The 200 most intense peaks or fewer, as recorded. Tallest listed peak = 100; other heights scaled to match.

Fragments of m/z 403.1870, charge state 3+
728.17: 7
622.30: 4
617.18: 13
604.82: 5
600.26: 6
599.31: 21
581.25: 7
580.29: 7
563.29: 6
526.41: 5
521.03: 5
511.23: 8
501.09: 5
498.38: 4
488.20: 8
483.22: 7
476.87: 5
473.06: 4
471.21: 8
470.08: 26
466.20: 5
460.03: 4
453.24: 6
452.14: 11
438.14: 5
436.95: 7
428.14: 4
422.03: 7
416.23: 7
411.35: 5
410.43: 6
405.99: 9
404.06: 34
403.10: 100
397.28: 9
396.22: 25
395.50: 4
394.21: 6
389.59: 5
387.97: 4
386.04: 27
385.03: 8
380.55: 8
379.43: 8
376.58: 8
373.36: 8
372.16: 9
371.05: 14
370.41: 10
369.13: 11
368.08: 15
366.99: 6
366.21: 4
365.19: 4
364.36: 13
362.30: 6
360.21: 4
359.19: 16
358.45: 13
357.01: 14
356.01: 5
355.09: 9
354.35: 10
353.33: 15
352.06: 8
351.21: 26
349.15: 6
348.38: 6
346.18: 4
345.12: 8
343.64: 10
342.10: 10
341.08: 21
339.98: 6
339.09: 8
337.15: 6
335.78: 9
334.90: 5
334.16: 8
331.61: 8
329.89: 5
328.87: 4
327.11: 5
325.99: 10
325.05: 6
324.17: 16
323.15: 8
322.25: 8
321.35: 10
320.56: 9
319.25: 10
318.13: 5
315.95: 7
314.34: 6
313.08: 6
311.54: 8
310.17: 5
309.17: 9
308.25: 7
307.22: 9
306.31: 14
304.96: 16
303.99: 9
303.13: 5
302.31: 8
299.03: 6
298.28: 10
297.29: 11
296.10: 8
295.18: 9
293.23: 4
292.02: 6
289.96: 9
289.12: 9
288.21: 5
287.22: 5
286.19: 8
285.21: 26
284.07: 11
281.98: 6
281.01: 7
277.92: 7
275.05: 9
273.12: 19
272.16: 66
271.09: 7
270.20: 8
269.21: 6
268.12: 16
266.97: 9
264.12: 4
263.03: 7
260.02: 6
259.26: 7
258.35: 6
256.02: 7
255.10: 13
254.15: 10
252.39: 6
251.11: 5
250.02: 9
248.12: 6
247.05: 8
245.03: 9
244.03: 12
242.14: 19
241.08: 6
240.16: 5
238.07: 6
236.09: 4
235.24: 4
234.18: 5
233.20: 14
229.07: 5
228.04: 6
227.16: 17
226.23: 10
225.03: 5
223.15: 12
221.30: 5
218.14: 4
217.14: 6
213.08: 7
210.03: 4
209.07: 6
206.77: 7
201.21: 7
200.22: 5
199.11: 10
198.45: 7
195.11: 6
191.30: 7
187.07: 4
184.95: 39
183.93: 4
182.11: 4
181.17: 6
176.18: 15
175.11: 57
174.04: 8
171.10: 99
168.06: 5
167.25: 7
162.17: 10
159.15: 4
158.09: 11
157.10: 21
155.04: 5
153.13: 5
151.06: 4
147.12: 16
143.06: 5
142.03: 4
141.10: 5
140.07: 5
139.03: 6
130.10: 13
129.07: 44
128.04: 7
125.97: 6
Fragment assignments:
175.11,y1
272.16,y2
285.21,b2
129.07,a1
171.10,y3-H3PO4++ or b4+++
Top hit: RKPEEES[Phospho]PR
How sure: secure
Lower-ranked matches: none close
Mods: phosphorylation on S7
Calculated mass: 1206.5394 Da
Precursor error: -0.2 ppm
Explained intensity: 14%
Neutral mass: 1206.539 Da

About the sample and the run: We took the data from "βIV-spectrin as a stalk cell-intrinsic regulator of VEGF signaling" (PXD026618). The sample derives from Mus musculus. The sample: material: endothelial cells; extract: phosphopeptide enrichment, TiO2. The instrument used was Orbitrap Fusion Lumos. Fragment masses are of low resolution, good to about 0.5 m/z.